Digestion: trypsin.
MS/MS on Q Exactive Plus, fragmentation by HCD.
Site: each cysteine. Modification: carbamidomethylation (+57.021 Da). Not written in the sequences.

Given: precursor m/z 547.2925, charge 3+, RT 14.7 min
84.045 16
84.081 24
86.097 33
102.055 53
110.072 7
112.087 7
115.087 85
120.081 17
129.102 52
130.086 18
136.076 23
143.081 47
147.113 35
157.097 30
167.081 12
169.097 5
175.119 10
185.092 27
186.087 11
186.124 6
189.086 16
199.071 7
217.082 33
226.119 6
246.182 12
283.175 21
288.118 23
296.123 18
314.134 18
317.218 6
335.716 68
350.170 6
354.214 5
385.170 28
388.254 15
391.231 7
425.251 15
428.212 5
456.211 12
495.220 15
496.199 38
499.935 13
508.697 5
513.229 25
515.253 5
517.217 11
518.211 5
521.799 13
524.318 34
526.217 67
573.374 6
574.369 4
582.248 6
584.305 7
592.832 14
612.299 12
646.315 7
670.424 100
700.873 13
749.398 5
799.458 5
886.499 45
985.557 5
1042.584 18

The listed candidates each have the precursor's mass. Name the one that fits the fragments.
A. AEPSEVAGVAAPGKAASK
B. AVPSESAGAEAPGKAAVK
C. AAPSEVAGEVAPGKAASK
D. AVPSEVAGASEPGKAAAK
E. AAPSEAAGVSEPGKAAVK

Answer: E
The number of matched b and y ions is 2 for A, 7 for B, 6 for C, 1 for D and 17 for E.

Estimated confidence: almost certain, 99%
Peak assignments: 147.11 = y1, 246.18 = y2, 317.22 = y3, 388.25 = y4, 573.37 = y6, 670.42 = y7, 335.72 = y7++, 799.46 = y8, 886.50 = y9, 985.56 = y10, 1042.58 = y11, 521.80 = y11++, 592.83 = y13++, 700.87 = y15++, 749.40 = y16++, 499.94 = y16+++, 143.08 = b2, 456.21 = b5, 129.10 = y1-H2O, 130.09 = y1-NH3, 391.23 = y8-H2O++, 115.09 = a2, 428.21 = a5, 157.10 = int(GV), 167.08 = int(PS-H2O), 169.10 = int(AP), 185.09 = int(PS), 186.12 = int(GK), 189.09 = int(SE-CO), 199.07 = int(SE-H2O), 217.08 = int(SE), 283.18 = int(PGK), 288.12 = int(SEA), 296.12 = int(PSE-H2O), 314.13 = int(PSE), 354.21 = int(PGKA), 385.17 = int(APSE), 425.25 = int(PGKAA), 513.23 = int(PSEAAG), 524.32 = int(PGKAAV), 84.05 = E-H2O immonium, 84.08 = K-NH3 immonium, 102.06 = E immonium